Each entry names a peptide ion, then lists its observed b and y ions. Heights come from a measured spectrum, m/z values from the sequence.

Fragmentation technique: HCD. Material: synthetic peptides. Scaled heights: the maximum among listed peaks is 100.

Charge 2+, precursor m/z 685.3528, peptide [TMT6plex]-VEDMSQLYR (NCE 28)
[175.119, 60] y1
[329.239, 33] b1
[338.182, 7] y2
[458.281, 24] b2
[573.308, 100] b3
[579.325, 4] y4
[666.357, 7] y5
[704.349, 20] b4
[791.381, 11] b5
[797.397, 81] y6
[912.424, 16] y7
[919.439, 33] b6
[1032.523, 25] b7
[1041.467, 23] y8
[1195.587, 15] b8

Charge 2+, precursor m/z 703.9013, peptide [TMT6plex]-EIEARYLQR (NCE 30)
[175.119, 100] y1
[303.178, 7] y2
[359.213, 45] b1
[403.735, 13] y6²⁺
[416.262, 6] y3
[472.297, 11] b2
[524.799, 86] y8²⁺
[579.325, 22] y4
[601.339, 77] b3
[616.845, 43] b8²⁺
[806.463, 46] y6
[828.478, 13] b5
[935.506, 7] y7
[1048.590, 19] y8
[1104.625, 12] b7
[1232.684, 77] b8

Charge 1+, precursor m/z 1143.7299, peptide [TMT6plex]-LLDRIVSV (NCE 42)
[205.118, 5] y2
[343.254, 90] b1
[456.338, 33] b2
[571.365, 100] b3
[573.372, 27] y5
[688.399, 3] y6
[727.466, 21] b4
[801.483, 2] y7
[840.550, 3] b5
[939.619, 3] b6
[1026.651, 3] b7

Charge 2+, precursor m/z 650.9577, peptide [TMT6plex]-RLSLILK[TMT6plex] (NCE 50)
[376.276, 100] y1
[386.271, 73] b1
[489.360, 61] y2
[586.387, 27] b3
[602.444, 24] y3
[699.471, 31] b4
[715.528, 8] y4
[812.556, 18] b5
[925.640, 6] b6

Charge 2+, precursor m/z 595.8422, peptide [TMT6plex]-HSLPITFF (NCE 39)
[166.086, 9] y1
[313.155, 15] y2
[332.703, 12] b4²⁺
[367.229, 15] b1
[389.245, 3] b5²⁺
[439.768, 3] b6²⁺
[454.261, 38] b2
[567.345, 100] b3
[664.398, 6] b4
[777.482, 14] b5
[878.530, 5] b6

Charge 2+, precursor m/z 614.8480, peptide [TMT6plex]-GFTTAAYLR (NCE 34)
[175.119, 100] y1
[287.192, 18] b1
[288.203, 8] y2
[451.266, 4] y3
[522.303, 5] y4
[535.308, 9] b3
[593.341, 46] y5
[636.355, 18] b4
[694.388, 8] y6
[707.393, 36] b5
[778.430, 77] b6
[795.436, 13] y7
[941.493, 37] b7
[942.504, 22] y8
[1054.577, 14] b8

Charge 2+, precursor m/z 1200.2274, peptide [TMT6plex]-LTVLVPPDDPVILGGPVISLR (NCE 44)
[175.119, 12] y1
[288.203, 3] y2
[343.254, 43] b1
[375.235, 3] y3
[444.302, 97] b2
[488.319, 3] y4
[543.370, 98] b3
[656.454, 68] b4
[684.440, 5] y6
[741.462, 5] y7
[755.523, 12] b5
[798.483, 10] y8
[911.567, 7] y9
[1024.651, 5] y10
[1123.720, 1] y11
[1220.772, 100] y12
[1335.799, 9] y13
[1450.826, 1] y14
[1547.879, 2] y15
[1644.932, 6] y16
[1744.000, 1] y17

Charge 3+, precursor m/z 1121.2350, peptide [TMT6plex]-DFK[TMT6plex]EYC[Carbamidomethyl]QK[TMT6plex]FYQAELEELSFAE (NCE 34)
[148.060, 64] y1
[219.098, 100] y2
[345.197, 56] b1
[366.166, 18] y3
[425.265, 8] b3²⁺
[453.198, 8] y4
[489.787, 31] b4²⁺
[492.266, 8] b2
[571.318, 13] b5²⁺
[651.334, 13] b6²⁺
[715.363, 10] b7²⁺
[849.523, 8] b3
[893.992, 38] b8²⁺
[967.526, 41] b9²⁺
[978.566, 10] b4
[1049.058, 33] b10²⁺
[1113.087, 54] b11²⁺
[1141.629, 5] b5
[1148.606, 36] b12²⁺
[1213.127, 77] b13²⁺
[1269.669, 31] b14²⁺
[1334.190, 44] b15²⁺
[1398.712, 44] b16²⁺

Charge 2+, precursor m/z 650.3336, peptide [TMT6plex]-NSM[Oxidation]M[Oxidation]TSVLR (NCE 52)
[175.119, 100] y1
[288.203, 10] y2
[344.213, 38] b1
[387.271, 14] y3
[431.245, 30] b2
[474.303, 49] y4
[575.351, 11] y5
[578.281, 5] b3